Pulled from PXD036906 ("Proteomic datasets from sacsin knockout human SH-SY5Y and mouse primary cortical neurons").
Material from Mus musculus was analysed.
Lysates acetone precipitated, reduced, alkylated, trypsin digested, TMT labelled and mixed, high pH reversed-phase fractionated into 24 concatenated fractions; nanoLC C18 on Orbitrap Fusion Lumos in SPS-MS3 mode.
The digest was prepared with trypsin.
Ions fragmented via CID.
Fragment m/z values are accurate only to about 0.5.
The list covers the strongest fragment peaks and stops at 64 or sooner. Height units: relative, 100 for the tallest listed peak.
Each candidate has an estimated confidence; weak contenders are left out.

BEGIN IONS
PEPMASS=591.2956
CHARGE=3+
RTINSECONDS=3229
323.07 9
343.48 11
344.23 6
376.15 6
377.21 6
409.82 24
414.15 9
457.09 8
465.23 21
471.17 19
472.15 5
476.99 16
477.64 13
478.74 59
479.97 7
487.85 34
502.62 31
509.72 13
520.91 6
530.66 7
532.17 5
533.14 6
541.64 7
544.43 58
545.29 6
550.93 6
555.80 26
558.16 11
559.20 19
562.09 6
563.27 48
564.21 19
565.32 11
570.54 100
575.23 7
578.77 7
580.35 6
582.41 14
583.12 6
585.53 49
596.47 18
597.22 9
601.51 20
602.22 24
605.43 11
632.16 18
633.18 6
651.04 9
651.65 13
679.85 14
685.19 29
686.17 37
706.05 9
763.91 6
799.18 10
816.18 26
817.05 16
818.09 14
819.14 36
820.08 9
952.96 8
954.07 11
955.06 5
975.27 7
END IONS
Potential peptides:
* [TMT6plex]-FADQQHMDVGPAAR (prob. 99%)
Elemental formula: C73[13C]4H119N22[15N]O23S | Precursor mass error: -1.4 ppm | Explained intensity: 45% | Bonds covered: 9 of 13 | Source protein: Disks large-associated protein 3 (Dlgap3, Q6PFD5) | Neutral mass: 1770.865 Da | Order not shown by the fragments: A2-D3, P11-A12, A13-R14
Fragment ions: 343.48 y7²⁺; 377.21 b1; 414.15 y4; 471.17 y5; 472.15 y5 isotope; 476.99 y9²⁺; 478.74 b6²⁺; 532.17 y10-H2O²⁺; 544.43 b7²⁺; 563.27 b3; 564.21 b3 isotope; 585.53 precursor-H2O³⁺; 601.51 b8²⁺; 605.43 y11²⁺; 651.65 b9²⁺; 679.85 b10²⁺; 685.19 y7; 763.91 b12²⁺; 799.18 b13²⁺ or y8-NH3; 816.18 y8; 817.05 y8 isotope; 819.14 b5; 820.08 b5 isotope